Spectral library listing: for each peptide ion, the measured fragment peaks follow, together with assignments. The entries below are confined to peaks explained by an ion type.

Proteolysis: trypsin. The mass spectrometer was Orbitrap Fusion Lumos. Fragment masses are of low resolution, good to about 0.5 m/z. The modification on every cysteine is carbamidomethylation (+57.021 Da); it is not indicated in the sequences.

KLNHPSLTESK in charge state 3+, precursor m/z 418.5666
110.1 = 100 Imm-H
129.1 = 39 y1-18
216.2 = 8 y2-18
234.2 = 33 y2
345.2 = 13 y3-18
381.3 = 24 y7^2
464.2 = 13 y4
493.3 = 10 b4
506.8 = 5 y9^2
577.3 = 11 y5
664.4 = 23 y6
761.4 = 25 y7
762.5 = 5 y7 M+1
How sure: very strong

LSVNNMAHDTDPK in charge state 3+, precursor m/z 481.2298
110.1 = 7 Imm-H
129.2 = 20 y1-18
147.1 = 17 y1
173.0 = 12 a2
201.2 = 12 b2
226.2 = 11 y2-18
244.2 = 100 y2
571.7 = 3 y10^2
575.4 = 3 y5
621.5 = 2 y11^2
783.3 = 7 y7
784.4 = 2 y7 M+1
How sure: very strong

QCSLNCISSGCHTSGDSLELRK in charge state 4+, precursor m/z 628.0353
110.2 = 6 Imm-H
129.1 = 13 y1-18
147.1 = 5 y1
272.1 = 6 b2-17
358.1 = 5 b3-18
359.1 = 8 b3-17
373.4 = 15 y6^2
416.3 = 18 y3
471.2 = 9 b4-18
489.2 = 6 b4
545.4 = 24 y4
585.2 = 13 b5-18
603.3 = 11 b5
622.0 = 9 y11^2
730.5 = 8 y13^2
745.2 = 21 b6-18 or y6
753.6 = 13 b13^2
763.3 = 9 b6
774.3 = 28 y14^2
817.7 = 100 y15^2
874.1 = 14 y16^2 or b16-18^2
917.5 = 4 y8
How sure: very strong

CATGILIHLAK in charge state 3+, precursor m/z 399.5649
110.1 = 58 Imm-H
129.1 = 31 y1-18
133.0 = 39 a1
147.2 = 33 y1
204.1 = 100 a2
215.1 = 8 b2-17
218.1 = 16 y2
232.1 = 16 b2
234.7 = 35 y4^2
331.3 = 38 y3
347.6 = 20 y6^2
390.1 = 9 b4
404.2 = 7 y7^2
468.3 = 40 y4
485.2 = 19 b5-18
581.4 = 42 y5
598.3 = 8 b6-18
616.2 = 8 b6
694.4 = 38 y6
695.4 = 7 y6 M+1
864.6 = 9 y8
How sure: very strong

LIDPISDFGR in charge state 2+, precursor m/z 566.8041
175.1 = 2 y1
199.2 = 62 a2
227.2 = 13 b2
232.1 = 2 y2
342.2 = 9 b3
379.2 = 23 y3
396.2 = 13 y7^2
494.1 = 4 y4
581.2 = 31 y5
582.0 = 1 y5 M+1
694.2 = 10 y6
773.3 = 3 y7-18
791.3 = 100 y7
888.4 = 2 y8-18
906.4 = 39 y8
907.4 = 1 y8 M+1
How sure: very strong